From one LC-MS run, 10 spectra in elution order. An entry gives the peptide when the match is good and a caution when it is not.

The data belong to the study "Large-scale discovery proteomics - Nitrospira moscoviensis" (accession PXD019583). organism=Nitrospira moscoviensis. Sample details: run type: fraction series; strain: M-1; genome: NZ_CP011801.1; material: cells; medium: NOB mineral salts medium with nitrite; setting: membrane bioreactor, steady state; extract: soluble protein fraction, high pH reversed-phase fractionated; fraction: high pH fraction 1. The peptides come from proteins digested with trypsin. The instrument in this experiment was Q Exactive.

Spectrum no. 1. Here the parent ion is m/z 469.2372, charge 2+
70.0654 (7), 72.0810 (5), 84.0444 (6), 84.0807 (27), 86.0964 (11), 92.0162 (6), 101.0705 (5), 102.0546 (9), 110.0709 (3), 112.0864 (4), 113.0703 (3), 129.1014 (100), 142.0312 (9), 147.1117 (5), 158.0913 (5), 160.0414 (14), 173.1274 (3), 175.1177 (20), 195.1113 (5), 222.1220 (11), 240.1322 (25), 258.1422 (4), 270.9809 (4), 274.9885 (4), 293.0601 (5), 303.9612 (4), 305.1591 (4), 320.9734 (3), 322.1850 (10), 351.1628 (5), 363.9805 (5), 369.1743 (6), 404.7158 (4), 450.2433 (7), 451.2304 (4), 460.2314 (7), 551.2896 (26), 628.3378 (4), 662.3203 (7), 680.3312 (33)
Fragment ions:
175.1177 y1
322.1850 y2
450.2433 y3
551.2896 y4
680.3312 y5
404.7158 y6^2+
258.1422 b2
158.0913 y1-NH3
305.1591 y2-NH3
662.3203 y5-H2O
240.1322 b2-H2O
369.1743 b3-H2O
102.0546 a1
460.2314 prec-H2O^2+
84.0444 imm. E-H2O
84.0807 imm. K-NH3
101.0705 imm. Q
112.0864 imm. R-NH3
Likeliest peptide: EKETQFR
Match probability: 99%
From protein: Putative Periplasmic chaperone Skp (NITMOv2_1689, A0A0K2GB62) | Location: 94-100 | Protein's organism: Nitrospira moscoviensis

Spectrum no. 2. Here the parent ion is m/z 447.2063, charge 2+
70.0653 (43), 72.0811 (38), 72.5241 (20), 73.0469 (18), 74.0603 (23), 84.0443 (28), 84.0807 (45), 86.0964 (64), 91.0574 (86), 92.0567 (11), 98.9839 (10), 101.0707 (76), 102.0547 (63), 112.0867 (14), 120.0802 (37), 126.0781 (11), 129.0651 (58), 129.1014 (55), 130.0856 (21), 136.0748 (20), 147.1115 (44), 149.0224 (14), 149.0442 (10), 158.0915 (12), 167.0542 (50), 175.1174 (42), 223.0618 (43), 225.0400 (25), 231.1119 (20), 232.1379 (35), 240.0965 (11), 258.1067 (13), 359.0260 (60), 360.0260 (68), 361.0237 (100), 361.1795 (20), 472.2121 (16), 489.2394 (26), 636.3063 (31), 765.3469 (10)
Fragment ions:
175.1174 y1
232.1379 y2
361.1795 y3
489.2394 y4
636.3063 y5
765.3469 y6
129.0651 b2
258.1067 b3
158.0915 y1-NH3
472.2121 y4-NH3
240.0965 b3-H2O
101.0707 a2
84.0443 imm. E-H2O
102.0547 imm. E
112.0867 imm. R-NH3
120.0802 imm. F
Likeliest peptide: GAEFQEGR
Match probability: 99%
From protein: DUF5667 domain-containing protein (NITMOv2_1023, A0A0K2G948) | Location: 206-213 | Protein's organism: Nitrospira moscoviensis

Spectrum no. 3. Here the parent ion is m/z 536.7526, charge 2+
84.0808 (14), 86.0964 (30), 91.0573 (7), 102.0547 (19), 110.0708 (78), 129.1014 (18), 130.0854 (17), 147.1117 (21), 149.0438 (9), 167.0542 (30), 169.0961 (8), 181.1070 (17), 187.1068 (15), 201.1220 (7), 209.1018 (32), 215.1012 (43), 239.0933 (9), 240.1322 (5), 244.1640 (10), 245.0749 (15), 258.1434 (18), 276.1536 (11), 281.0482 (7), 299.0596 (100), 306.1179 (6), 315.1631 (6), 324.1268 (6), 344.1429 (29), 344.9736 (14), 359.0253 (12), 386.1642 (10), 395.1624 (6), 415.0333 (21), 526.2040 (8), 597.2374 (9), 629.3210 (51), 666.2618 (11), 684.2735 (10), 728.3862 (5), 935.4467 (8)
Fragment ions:
147.1117 y1
276.1536 y2
935.4467 y9
209.1018 b2
324.1268 b3
395.1624 b4
526.2040 b5
597.2374 b6
684.2735 b7
129.1014 y1-H2O
130.0854 y1-NH3
258.1434 y2-H2O
306.1179 b3-H2O
666.2618 b7-H2O
181.1070 a2
84.0808 imm. K-NH3
86.0964 imm. L/I
102.0547 imm. E
110.0708 imm. H
Likeliest peptide: HADAMASIEK
Match probability: 99%
From protein: Sulfatase-modifying factor enzyme-like domain-containing protein (NITMOv2_0132, A0A0K2G7I8) | Location: 287-296 | Protein's organism: Nitrospira moscoviensis

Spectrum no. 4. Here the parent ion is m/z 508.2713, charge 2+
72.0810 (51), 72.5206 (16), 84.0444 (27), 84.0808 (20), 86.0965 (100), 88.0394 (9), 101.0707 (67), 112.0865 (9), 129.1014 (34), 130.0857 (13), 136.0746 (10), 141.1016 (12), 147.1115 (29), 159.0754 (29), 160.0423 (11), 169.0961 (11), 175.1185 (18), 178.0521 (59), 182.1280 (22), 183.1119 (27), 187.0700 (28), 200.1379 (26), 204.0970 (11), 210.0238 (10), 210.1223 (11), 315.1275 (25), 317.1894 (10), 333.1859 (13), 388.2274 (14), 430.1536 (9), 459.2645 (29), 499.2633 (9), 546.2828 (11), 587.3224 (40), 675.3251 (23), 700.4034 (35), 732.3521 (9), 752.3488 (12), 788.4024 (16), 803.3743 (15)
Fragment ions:
147.1115 y1
546.2828 y5
675.3251 y6
788.4024 y7
129.1014 y1-H2O
130.0857 y1-NH3
210.1223 b2-H2O
752.3488 b7-H2O
101.0707 a1
200.1379 a2
499.2633 prec-H2O^2+
430.1536 int. EDNA
72.0810 imm. V
84.0444 imm. E-H2O
84.0808 imm. K-NH3
86.0965 imm. L/I
88.0394 imm. D
Likeliest peptide: QVIEDNAVK
Match probability: 99%
From protein: Phenylalanine--tRNA ligase alpha subunit (pheS, A0A0K2G826) | Location: 176-184 | Protein's organism: Nitrospira moscoviensis

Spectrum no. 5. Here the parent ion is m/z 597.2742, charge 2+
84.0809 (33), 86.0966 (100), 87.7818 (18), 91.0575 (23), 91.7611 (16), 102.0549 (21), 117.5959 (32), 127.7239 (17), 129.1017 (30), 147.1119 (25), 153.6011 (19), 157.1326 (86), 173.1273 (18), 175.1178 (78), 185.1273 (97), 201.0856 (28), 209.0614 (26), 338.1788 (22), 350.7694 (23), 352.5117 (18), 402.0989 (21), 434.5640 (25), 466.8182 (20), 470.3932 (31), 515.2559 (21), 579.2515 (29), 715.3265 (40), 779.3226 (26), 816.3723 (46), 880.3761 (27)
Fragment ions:
175.1178 y1
579.2515 y5
779.3226 y7
880.3761 y8
185.1273 b2
515.2559 y5-CH4SO
157.1326 a2
201.0856 int. AE
86.0966 imm. L/I
102.0549 imm. E
Likeliest peptide: LAETAEAM[Oxidation]ADR
Match probability: 99%
From protein: Uncharacterized protein (NITMOv2_2530, A0A0K2GDC5) | Location: 103-113 | Protein's organism: Nitrospira moscoviensis

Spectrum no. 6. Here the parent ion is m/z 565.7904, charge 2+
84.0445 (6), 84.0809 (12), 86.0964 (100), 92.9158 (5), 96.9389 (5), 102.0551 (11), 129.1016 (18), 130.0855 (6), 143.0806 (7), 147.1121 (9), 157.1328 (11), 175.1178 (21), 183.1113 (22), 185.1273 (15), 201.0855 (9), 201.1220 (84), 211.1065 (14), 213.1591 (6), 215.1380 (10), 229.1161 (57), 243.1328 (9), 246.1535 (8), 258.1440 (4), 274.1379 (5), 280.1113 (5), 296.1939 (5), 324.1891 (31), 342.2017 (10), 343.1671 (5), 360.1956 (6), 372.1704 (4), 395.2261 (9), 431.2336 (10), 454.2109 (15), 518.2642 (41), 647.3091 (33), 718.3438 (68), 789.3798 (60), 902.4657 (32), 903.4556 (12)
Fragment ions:
175.1178 y1
246.1535 y2
360.1956 y3
431.2336 y4
518.2642 y5
647.3091 y6
718.3438 y7
789.3798 y8
902.4657 y9
229.1161 b2
342.2017 b3
343.1671 y3-NH3
211.1065 b2-H2O
324.1891 b3-H2O
395.2261 b4-H2O
102.0551 a1
201.1220 a2
143.0806 int. AA
157.1328 int. LA-CO
185.1273 int. LA
201.0855 int. AE
213.1591 int. VL
84.0445 imm. E-H2O
86.0964 imm. L/I
Likeliest peptide: EVLAAESANAR
Match probability: 99%
From protein: Glycosyltransferase RgtA/B/C/D-like domain-containing protein (NITMOv2_3375, A0A0K2GGM0) | Location: 384-394 | Protein's organism: Nitrospira moscoviensis

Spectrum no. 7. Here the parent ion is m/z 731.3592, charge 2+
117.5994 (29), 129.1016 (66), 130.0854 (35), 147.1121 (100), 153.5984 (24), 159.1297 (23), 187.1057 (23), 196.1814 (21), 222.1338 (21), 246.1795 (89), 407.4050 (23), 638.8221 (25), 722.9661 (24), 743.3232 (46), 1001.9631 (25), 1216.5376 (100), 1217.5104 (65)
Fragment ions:
147.1121 y1
246.1795 y2
743.3232 b7
1216.5376 b12
129.1016 y1-H2O
130.0854 y1-NH3
187.1057 int. SV
Likeliest peptide: GELRDGDTASVDVK
Match probability: 60%

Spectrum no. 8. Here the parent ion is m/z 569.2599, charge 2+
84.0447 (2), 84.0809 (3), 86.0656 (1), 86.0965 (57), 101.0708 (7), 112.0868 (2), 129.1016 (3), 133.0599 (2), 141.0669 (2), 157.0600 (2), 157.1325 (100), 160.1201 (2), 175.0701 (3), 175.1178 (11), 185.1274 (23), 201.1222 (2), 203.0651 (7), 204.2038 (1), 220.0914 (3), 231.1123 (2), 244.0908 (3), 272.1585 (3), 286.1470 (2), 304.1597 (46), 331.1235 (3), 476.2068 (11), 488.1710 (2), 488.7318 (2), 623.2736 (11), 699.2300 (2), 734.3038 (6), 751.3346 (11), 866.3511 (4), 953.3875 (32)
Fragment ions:
175.1178 y1
304.1597 y2
476.2068 y4
623.2736 y5
751.3346 y6
866.3511 y7
953.3875 y8
185.1274 b2
272.1585 b3
286.1470 y2-H2O
734.3038 y6-NH3
157.1325 a2
175.0701 int. SD-CO
201.1222 int. IS
203.0651 int. SD
244.0908 int. DQ
331.1235 int. SDQ
84.0447 imm. E-H2O
86.0965 imm. L/I
101.0708 imm. Q
112.0868 imm. R-NH3
Likeliest peptide: AISDQFGDER
Match probability: 99%
From protein: Ribonuclease (rnhC, A0A0K2G8L7) | Location: 110-119 | Protein's organism: Nitrospira moscoviensis

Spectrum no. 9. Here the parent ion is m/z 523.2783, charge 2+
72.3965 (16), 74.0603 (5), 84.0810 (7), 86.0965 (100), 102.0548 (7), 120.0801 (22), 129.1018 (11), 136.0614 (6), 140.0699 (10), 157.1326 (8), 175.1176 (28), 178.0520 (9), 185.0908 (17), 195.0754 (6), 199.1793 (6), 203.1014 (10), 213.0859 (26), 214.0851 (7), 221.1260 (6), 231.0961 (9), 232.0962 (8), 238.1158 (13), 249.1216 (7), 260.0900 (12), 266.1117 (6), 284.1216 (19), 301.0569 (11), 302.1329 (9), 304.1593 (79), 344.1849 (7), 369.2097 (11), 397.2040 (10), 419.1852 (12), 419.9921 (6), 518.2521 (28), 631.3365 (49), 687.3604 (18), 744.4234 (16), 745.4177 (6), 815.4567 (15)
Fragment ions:
175.1176 y1
304.1593 y2
419.1852 y3
518.2521 y4
631.3365 y5
744.4234 y6
815.4567 y7
231.0961 b2
302.1329 b3
213.0859 b2-H2O
284.1216 b3-H2O
397.2040 b4-H2O
102.0548 a1
203.1014 a2
74.0603 imm. T
86.0965 imm. L/I
Likeliest peptide: ETALLVDER
Match probability: 99%
From protein: Aminopeptidase (NITMOv2_0271, A0A0K2G701) | Location: 329-337 | Protein's organism: Nitrospira moscoviensis

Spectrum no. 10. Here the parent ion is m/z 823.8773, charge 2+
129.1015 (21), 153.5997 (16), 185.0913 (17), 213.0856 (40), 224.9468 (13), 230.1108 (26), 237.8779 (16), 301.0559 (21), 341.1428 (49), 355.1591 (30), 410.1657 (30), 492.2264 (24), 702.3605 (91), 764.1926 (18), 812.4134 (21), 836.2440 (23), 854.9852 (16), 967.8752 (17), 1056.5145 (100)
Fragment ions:
492.2264 y4
702.3605 y6
1056.5145 y9
213.0856 b2
341.1428 b3
129.1015 y1-H2O
812.4134 y7-H2O
410.1657 b4-H2O
185.0913 a2
355.1591 int. PEQ
Likeliest peptide: PDQSYPEQPLSEEK
Match probability: 90%
From protein: Lasso RiPP family leader peptide-containing protein (NITMOv2_2454, A0A0K2GE38) | Location: 2-15 | Protein's organism: Nitrospira moscoviensis